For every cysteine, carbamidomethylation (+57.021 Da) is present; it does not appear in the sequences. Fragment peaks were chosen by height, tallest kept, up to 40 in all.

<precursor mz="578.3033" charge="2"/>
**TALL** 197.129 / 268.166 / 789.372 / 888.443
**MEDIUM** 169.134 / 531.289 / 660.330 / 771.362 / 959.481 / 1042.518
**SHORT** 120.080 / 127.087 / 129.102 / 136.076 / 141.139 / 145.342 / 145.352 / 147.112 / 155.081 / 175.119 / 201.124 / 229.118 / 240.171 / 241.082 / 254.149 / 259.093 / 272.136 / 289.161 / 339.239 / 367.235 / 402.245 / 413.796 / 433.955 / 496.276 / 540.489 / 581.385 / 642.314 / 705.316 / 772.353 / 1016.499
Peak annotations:
a2: 169.134
y1: 175.119
b2: 197.129
int(VE-CO): 201.124
int(VE): 229.118
a3: 240.171
int(EE-H2O): 241.082
int(EE): 259.093
b3: 268.166
y2-NH3: 272.136
y2: 289.161
a4: 339.239
b4: 367.235
y3: 402.245
b5: 496.276
y4: 531.289
y5-H2O: 642.314
y5: 660.330
y6-H2O: 771.362
y6-NH3: 772.353
y6: 789.372
y7: 888.443
y8: 959.481
y9: 1016.499
Assignment: (+26.02)-IGAVEEELNR
Confidence in the match: good, 85%
Matched intensity: 83%; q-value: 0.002; Measured neutral mass: 1154.592 Da

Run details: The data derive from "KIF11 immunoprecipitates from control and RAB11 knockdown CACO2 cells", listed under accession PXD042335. Organism: Homo sapiens. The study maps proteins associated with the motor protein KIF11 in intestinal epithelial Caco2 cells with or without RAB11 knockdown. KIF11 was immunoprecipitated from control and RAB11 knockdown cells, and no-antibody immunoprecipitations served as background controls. Proteins were digested with trypsin. The mass spectrometer used was Q Exactive HF, with HCD as the fragmentation method.